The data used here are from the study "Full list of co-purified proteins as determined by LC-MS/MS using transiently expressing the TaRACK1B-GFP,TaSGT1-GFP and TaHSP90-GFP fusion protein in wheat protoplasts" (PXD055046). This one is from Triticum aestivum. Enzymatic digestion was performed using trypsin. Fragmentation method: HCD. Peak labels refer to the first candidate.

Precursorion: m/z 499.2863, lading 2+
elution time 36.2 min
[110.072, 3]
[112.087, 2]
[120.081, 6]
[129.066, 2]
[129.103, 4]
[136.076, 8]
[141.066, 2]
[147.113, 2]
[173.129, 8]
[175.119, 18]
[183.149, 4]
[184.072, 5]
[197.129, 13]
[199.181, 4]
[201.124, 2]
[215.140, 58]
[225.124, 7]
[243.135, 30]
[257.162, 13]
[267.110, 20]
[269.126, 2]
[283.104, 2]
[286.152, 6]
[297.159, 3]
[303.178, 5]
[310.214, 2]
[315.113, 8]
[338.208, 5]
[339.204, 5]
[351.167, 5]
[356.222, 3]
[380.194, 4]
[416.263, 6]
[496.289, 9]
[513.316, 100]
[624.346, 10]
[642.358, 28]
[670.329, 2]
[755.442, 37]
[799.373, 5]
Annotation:
* 175.119 = y(1)
* 303.178 = y(2)
* 416.263 = y(3)
* 513.316 = y(4)
* 257.162 = y(4)++
* 642.358 = y(5)
* 755.442 = y(6)
* 243.135 = b(2)
* 356.222 = b(3)
* 286.152 = y(2)-NH3
* 496.289 = y(4)-NH3
* 624.346 = y(5)-H2O
* 225.124 = b(2)-H2O
* 338.208 = b(3)-H2O
* 215.140 = a(2)
* 339.204 = int PLQ
* 112.087 = R-NH3 immonium
Best match: ELLEPLQR, 99%
Intensity explained: 74%
Backbone bonds with an ion: 6 of 7
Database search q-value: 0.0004
Measured neutral mass: 996.558 Da